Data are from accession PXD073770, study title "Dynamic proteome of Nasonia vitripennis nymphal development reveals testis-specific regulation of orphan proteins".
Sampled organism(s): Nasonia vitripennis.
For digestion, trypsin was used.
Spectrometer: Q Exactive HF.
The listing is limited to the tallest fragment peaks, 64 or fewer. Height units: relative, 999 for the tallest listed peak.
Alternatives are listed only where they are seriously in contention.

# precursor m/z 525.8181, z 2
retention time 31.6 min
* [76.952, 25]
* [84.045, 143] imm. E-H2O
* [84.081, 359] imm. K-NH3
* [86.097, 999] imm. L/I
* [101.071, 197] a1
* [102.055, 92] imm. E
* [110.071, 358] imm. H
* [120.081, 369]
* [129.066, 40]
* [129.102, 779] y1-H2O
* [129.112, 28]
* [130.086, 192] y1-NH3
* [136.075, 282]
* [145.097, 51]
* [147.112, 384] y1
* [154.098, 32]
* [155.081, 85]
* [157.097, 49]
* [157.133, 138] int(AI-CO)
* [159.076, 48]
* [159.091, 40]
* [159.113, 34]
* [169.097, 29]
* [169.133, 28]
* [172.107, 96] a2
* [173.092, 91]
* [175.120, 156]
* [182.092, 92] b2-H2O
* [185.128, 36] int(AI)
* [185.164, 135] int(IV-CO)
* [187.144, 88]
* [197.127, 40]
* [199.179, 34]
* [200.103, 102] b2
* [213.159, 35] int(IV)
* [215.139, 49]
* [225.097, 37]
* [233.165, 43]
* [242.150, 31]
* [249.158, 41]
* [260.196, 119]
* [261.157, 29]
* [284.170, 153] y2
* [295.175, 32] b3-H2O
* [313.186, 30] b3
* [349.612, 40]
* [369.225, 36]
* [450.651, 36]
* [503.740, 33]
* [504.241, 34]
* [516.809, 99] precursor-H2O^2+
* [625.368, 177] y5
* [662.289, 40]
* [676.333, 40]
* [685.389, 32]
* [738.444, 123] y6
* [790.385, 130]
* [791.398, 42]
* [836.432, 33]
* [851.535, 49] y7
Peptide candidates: {"QAIIVIEHK": 0.99}
Mods: none
Elemental formula: C48H83N13O13
Calculated mass: 1049.6233 Da
Intensity explained: 67%
Bonds covered: 5 of 8
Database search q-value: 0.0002
Protein: Caprin-1 dimerization domain-containing protein (A0A7M7Q8K7)